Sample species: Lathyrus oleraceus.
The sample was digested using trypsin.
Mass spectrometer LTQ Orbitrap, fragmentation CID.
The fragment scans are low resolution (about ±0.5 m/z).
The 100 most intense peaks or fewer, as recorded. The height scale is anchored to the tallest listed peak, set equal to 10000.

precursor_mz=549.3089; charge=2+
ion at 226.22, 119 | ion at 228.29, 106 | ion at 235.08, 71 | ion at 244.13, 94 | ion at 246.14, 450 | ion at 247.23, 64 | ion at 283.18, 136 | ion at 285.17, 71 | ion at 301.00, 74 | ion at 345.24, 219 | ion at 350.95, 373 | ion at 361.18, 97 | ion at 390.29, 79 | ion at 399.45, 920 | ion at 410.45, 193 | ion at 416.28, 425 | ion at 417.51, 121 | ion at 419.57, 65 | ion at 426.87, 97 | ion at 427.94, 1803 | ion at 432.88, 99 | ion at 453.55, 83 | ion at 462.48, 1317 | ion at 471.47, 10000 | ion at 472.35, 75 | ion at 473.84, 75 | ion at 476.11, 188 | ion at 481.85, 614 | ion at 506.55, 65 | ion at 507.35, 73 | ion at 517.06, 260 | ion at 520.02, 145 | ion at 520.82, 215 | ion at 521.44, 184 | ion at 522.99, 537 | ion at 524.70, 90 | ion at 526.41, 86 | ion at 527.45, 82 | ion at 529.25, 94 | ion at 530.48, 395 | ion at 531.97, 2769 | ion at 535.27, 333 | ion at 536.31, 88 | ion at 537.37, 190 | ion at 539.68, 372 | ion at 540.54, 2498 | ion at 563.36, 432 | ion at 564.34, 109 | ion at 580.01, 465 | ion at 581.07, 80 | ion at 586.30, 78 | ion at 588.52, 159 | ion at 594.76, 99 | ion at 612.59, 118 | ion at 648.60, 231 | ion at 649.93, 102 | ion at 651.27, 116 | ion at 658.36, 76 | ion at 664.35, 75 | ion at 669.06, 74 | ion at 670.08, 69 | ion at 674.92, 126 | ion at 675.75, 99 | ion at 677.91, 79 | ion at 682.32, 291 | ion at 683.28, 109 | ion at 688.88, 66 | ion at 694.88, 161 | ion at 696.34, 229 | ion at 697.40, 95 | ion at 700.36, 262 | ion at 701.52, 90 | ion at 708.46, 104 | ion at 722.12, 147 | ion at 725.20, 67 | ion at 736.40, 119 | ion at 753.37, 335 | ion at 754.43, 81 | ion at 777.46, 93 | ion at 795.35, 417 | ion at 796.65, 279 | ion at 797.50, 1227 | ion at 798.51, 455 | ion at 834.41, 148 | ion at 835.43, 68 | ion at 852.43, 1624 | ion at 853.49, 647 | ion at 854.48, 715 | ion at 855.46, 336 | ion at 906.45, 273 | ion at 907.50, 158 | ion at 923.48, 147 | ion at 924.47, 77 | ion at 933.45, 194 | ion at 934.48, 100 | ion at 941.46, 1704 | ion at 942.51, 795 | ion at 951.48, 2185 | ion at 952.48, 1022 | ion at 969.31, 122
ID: GVSGPHFAVVK
Confidence in the match: 99%
Modified residues: none
Chemical formula: C51H80N14O13
Error: +0.3 ppm
Explained intensity: 71%
Bonds covered: 10 of 10
Observed mass: 1096.603 Da
Order taken from the database: none
Explained peaks:
ion	m/z
y2	246.14
y3	345.24
y4	416.28
y5	563.36
y6	700.36
y6^2	350.95
y7	797.50
y7^2	399.45
y8	854.48
y8^2	427.94
y9	941.46
y9^2	471.47
y10^2	520.82
b6	535.27
b7	682.32
b8	753.37
b9	852.43
b10	951.48
y9-H2O^2	462.48
precursor-H2O^2	540.54
b6 13C	536.31
y5 13C	564.34
b7 13C	683.28
y6 13C	701.52
b8 13C	754.43
y7 13C	798.51
b9 13C	853.49
y8 13C	855.46
y9 13C	942.51
b10 13C	952.48